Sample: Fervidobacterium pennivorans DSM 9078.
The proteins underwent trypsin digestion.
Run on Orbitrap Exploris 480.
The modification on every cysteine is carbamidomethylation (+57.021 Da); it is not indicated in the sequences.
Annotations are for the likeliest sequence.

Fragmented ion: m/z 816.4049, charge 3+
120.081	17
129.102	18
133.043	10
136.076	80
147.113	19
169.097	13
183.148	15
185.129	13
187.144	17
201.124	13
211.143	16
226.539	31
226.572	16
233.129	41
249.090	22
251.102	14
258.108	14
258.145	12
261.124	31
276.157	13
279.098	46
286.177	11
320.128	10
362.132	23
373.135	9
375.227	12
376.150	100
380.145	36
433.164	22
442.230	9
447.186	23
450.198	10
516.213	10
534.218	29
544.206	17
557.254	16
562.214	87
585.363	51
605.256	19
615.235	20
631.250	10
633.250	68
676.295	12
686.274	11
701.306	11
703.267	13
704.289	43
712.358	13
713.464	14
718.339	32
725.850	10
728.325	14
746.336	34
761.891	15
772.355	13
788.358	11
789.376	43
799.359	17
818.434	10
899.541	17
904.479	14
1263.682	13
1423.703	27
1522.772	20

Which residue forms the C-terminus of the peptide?
Lysine, i.e. K.

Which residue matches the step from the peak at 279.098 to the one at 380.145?
Observed difference: 101.047. Matching residue: threonine (T). Residue mass: 101.048.

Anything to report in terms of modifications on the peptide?
Yes, it has oxidation on M5.

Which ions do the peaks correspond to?
| m/z | ion |
|---|---|
| 147.113 | y1 |
| 276.157 | y2 |
| 375.227 | y3 |
| 585.363 | y5 |
| 713.464 | y6 |
| 899.541 | y7 |
| 1263.682 | y10 |
| 1423.703 | y11 |
| 712.358 | y11++ |
| 1522.772 | y12 |
| 761.891 | y12++ |
| 818.434 | y13++ |
| 904.479 | y15++ |
| 279.098 | b2 |
| 380.145 | b3 |
| 129.102 | y1-H2O |
| 258.145 | y2-H2O |
| 362.132 | b3-H2O |
| 251.102 | a2 |
| 286.177 | int TAI |
| 320.128 | int M[Oxidation]TA |
| 133.043 | imm. C(cam) |
| 136.076 | imm. Y |

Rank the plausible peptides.
YDTLM[Oxidation]TAIVCSNYWKPIVEK (0.99)

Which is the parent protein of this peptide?
ABC-type dipeptide transport system, periplasmic component (Ferpe_1462, H9UDD8), residues 155 to 174.

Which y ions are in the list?
y1, y2, y3, y5, y6, y7, y10, y11, y12, y13 and y15.